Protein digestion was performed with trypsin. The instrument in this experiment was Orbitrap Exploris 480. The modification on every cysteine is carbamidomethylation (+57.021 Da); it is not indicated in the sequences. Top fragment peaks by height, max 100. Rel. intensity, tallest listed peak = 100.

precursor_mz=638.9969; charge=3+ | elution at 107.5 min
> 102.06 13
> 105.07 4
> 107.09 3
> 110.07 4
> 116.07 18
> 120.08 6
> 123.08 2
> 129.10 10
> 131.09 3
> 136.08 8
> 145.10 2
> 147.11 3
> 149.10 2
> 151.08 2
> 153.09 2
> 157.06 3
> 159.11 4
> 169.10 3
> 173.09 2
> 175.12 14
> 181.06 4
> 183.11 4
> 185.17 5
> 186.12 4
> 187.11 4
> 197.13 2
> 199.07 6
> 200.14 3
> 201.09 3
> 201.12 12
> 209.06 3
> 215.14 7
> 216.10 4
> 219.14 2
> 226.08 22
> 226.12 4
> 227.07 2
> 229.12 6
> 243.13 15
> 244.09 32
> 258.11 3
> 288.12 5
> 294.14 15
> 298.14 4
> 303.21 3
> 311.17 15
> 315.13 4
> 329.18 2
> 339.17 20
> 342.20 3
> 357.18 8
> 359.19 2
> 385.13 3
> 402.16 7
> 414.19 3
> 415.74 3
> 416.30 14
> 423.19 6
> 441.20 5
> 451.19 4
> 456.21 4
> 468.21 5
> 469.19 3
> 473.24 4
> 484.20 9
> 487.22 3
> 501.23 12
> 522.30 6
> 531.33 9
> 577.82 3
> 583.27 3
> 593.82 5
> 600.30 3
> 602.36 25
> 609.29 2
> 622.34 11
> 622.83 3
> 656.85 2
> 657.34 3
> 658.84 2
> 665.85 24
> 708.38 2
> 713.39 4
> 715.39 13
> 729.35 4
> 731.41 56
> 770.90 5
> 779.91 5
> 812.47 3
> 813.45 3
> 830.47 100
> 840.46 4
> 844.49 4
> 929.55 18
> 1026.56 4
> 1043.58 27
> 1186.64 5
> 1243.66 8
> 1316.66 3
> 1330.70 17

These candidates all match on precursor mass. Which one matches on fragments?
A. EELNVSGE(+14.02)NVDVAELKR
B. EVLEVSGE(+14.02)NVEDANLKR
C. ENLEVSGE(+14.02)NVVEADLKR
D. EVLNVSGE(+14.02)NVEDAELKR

Candidate C. Looking at matched b and y ions, we get 16 for A, 6 for B, 22 for C and 6 for D.

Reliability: good
Matched peaks: 175.12 = y1 +R; 303.21 = y2 +K; 416.30 = y3 +L; 531.33 = y4 +D; 602.36 = y5 +A; 731.41 = y6 +E; 830.47 = y7 +V; 415.74 = y7 2+; 929.55 = y8 +V; 1043.58 = y9 +N; 522.30 = y9 2+; 1186.64 = y10 +E(+14.02); 593.82 = y10 2+; 1243.66 = y11 +G; 622.34 = y11 2+; 1330.70 = y12 +S; 665.85 = y12 2+; 715.39 = y13 2+ +V; 779.91 = y14 2+ +E; 244.09 = b2 +EN; 357.18 = b3 +L; 729.35 = b7; 200.14 = y3-NH3 2+; 713.39 = y6-H2O; 812.47 = y7-H2O; 813.45 = y7-NH3; 1026.56 = y9-NH3; 656.85 = y12-H2O 2+; 657.34 = y12-NH3 2+; 770.90 = y14-H2O 2+; 226.08 = b2-H2O; 227.07 = b2-NH3; 339.17 = b3-H2O; 468.21 = b4-H2O; 469.19 = b4-NH3; 102.06 = a1; 216.10 = a2; 329.18 = a3; 159.11 = internal-VS-CO; 169.10 = internal-VS-H2O; 173.09 = internal-GE(+14.02)-CO; 187.11 = internal-VS; 201.09 = internal-GE(+14.02); 201.12 = internal-EV-CO; 215.14 = internal-LE-CO; 229.12 = internal-EV; 243.13 = internal-LE; 258.11 = internal-E(+14.02)N; 288.12 = internal-SGE(+14.02); 315.13 = internal-GE(+14.02)N; 342.20 = internal-LEV; 402.16 = internal-SGE(+14.02)N